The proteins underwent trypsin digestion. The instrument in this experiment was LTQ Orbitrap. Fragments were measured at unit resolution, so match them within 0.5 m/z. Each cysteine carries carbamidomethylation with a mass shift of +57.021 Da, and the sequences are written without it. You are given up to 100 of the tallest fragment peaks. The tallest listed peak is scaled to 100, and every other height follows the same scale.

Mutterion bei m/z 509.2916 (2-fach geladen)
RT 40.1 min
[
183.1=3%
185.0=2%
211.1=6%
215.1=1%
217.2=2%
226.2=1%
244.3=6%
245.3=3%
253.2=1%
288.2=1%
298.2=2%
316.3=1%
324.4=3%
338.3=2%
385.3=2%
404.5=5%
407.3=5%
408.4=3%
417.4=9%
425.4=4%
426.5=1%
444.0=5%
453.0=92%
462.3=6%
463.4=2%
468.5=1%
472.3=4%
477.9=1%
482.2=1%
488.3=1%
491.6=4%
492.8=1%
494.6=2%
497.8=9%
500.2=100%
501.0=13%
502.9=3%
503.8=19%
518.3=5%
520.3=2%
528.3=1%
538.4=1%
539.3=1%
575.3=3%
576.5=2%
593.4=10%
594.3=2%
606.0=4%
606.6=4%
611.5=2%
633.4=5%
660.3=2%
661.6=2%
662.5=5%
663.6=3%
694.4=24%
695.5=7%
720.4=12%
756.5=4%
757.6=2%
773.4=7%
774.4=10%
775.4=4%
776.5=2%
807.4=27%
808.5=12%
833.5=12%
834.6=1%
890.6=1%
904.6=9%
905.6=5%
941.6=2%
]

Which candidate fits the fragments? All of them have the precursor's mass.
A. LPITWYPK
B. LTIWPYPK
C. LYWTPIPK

Candidate A. b and y ions matched: 13 for A, 7 for B and 6 for C.

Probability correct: 0.99
Interpreted peaks: 183.1 -> a2 | 211.1 -> b2 | 244.3 -> y2 | 324.4 -> b3 | 425.4 -> b4 | 426.5 -> b4 M+1 | 453.0 -> y7^2 | 500.2 -> prec-H2O^2 | 575.3 -> y4-H2O | 593.4 -> y4 | 594.3 -> y4 M+1 | 694.4 -> y5 | 695.5 -> y5 M+1 | 756.5 -> b6-H2O | 757.6 -> b6-H2O M+1 | 774.4 -> b6 | 775.4 -> b6 M+1 | 807.4 -> y6 | 808.5 -> y6 M+1 | 904.6 -> y7 | 905.6 -> y7 M+1